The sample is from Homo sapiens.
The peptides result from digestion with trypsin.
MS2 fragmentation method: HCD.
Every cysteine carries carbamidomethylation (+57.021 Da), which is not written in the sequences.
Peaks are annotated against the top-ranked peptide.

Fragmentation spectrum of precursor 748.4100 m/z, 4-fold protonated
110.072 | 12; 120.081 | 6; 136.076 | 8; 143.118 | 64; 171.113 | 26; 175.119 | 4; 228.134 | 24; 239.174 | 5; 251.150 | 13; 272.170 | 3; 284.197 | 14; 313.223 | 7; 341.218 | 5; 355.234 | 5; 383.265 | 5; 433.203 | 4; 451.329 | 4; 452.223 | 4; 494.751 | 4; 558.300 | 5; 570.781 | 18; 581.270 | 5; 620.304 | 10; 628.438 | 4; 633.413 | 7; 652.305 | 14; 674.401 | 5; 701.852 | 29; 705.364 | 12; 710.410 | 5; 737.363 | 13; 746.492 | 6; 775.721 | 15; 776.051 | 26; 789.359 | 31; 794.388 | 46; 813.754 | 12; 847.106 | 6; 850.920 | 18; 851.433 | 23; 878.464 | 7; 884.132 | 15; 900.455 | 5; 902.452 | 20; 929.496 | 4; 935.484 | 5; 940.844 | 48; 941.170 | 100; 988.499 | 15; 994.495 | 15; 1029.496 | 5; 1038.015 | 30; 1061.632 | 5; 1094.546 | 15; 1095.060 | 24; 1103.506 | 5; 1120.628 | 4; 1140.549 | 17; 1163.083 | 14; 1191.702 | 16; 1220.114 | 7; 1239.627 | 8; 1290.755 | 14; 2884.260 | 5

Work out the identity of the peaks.
imm(H) = 110.072, imm(Y) = 136.076, a2 = 143.118, b2 = 171.113, y1 = 175.119, b3 = 228.134, int(LH) = 251.150, int(GLL) = 284.197, a4 = 313.223, b4 = 341.218, int(VGLL) = 383.265, y3 = 452.223, y9^2+ = 570.781, y4 = 581.270, y10^2+ = 620.304, y5 = 652.305, y11^2+ = 701.852, y12^2+ = 737.363, y20^3+ = 775.721, y20^3+ isotope = 776.051, y6 = 789.359, y13^2+ = 794.388, y14^2+ = 850.920, y23^3+ = 884.132, y15^2+ = 900.455, y7 = 902.452, y25^3+ = 940.844, y17^2+ = 994.495, y18-NH3^2+ = 1029.496, y18^2+ = 1038.015, y19^2+ = 1094.546, y9 = 1140.549, y20^2+ = 1163.083, b12 = 1191.702, y10 = 1239.627, b13 = 1290.755

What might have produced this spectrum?
AVGLLVLHLSGMVLNAYVTHLHAEYNR, 99%

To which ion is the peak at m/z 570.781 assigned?
Peak m/z 570.781 -> y9^2+: the last 9 residues (THLHAEYNR), charge 2+.

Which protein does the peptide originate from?
Sphingomyelin phosphodiesterase 2 (SMPD2, O60906), residues 117 to 143.

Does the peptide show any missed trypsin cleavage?
Missed sites: 0.

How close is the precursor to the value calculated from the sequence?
+5.0 ppm, based on a calculated m/z of 748.4063.